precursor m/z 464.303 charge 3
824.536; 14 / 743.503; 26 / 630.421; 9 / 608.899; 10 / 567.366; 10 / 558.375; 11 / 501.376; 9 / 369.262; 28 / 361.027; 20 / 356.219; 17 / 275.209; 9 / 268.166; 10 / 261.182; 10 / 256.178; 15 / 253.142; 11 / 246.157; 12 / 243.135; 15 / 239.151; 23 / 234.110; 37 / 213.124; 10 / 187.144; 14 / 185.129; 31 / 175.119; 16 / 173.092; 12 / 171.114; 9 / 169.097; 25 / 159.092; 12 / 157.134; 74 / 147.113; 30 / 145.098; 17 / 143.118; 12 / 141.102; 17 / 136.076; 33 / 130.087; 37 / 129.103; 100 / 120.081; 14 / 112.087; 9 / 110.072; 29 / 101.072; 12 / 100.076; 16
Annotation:
147.113 → y1+
824.536 → y7+
256.178 → b2+
369.262 → b3+
567.366 → b5+
129.103 → y1-H2O+
130.087 → y1-NH3+
239.151 → b2-NH3+
112.087 → immonium R-NH3
Peptide call: VRIPTPLRPLTK
Reliability: 90%
Modified residues: none | Chemical formula: C64H115N19O15 | Organism: Nitrospira moscoviensis | Residues whose order the peaks leave open: V1-R2, P4-T5, P6-T11

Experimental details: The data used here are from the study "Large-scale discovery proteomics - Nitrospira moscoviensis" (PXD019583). Sample from Nitrospira moscoviensis. Deep discovery proteomics of the nitrite-oxidizing bacterium Nitrospira moscoviensis grown on nitrite in a membrane bioreactor, to confirm expression of a genome-scale metabolic model. A soluble/whole-cell protein digest was split into 8 high pH reversed-phase fractions, and a membrane protein fraction was digested with five protease schemes; each was injected in duplicate. Recorded for this sample: strain: M-1; genome: NZ_CP011801.1; material: cells; medium: NOB mineral salts medium with nitrite; setting: membrane bioreactor, steady state; extract: membrane protein fraction (DDM solubilised). enzyme=trypsin. Acquisition instrument: Q Exactive.